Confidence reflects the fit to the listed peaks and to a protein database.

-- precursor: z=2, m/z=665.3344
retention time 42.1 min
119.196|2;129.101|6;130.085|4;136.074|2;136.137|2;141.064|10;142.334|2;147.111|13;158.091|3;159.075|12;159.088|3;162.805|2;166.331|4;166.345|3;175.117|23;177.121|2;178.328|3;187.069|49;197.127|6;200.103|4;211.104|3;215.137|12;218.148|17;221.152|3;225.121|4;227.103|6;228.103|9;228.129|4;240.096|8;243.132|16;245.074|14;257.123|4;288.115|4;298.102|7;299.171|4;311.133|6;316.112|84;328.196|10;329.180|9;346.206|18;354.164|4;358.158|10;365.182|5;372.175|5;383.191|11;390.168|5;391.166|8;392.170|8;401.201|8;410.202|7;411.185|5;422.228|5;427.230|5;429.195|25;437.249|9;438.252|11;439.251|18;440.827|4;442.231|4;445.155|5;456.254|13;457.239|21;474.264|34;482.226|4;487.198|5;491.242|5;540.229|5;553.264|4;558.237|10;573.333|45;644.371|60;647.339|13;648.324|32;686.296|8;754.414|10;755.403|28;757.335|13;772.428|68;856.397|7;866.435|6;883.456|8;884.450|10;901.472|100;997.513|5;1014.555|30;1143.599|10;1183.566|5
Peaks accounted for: {"147.111": "y1 +K", "218.148": "y2 +A", "346.206": "y3 +Q", "474.264": "y4 +Q", "573.333": "y5 +V", "644.371": "y6 +A", "772.428": "y7 +Q", "901.472": "y8 +E", "1014.555": "y9 +L", "1143.599": "y10 +E", "187.069": "b2 +AD", "316.112": "b3 +E", "429.195": "b4 +L", "558.237": "b5 +E", "686.296": "b6 +Q", "757.335": "b7 +A", "856.397": "b8 +V", "1183.566": "b11 +QQA", "129.101": "y1-H2O", "130.085": "y1-NH3", "328.196": "y3-H2O", "329.180": "y3-NH3", "456.254": "y4-H2O", "457.239": "y4-NH3", "755.403": "y7-NH3", "883.456": "y8-H2O", "884.450": "y8-NH3", "442.231": "y8-H2O 2+", "997.513": "y9-NH3", "298.102": "b3-H2O", "411.185": "b4-H2O", "540.229": "b5-H2O", "159.075": "a2", "288.115": "a3", "401.201": "a4", "200.103": "internal QA", "215.137": "internal EL-CO", "225.121": "internal EL-H2O", "243.132": "internal EL", "245.074": "internal DE", "257.123": "internal QQ", "299.171": "internal QAV", "354.164": "internal ELE-H2O", "358.158": "internal DEL", "372.175": "internal ELE", "427.230": "internal QAVQ", "487.198": "internal DELE"}
Sequence: ADELEQAVQQAK
Assignment confidence: very strong
Other candidates: nothing close
Chemical formula: C55H92N16O22
Precursor error: -2.2 ppm
Bond coverage: 10 of 11
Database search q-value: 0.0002
Observed mass: 1328.654 Da

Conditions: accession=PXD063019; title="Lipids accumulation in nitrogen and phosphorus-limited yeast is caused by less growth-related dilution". The study's record names Yarrowia lipolytica and Rhodotorula toruloides. Sample details: strain: IFO0880; material: cells; method: label-free data-dependent acquisition, Orbitrap Fusion Lumos. Proteins were proteolysed with trypsin. These are HCD spectra.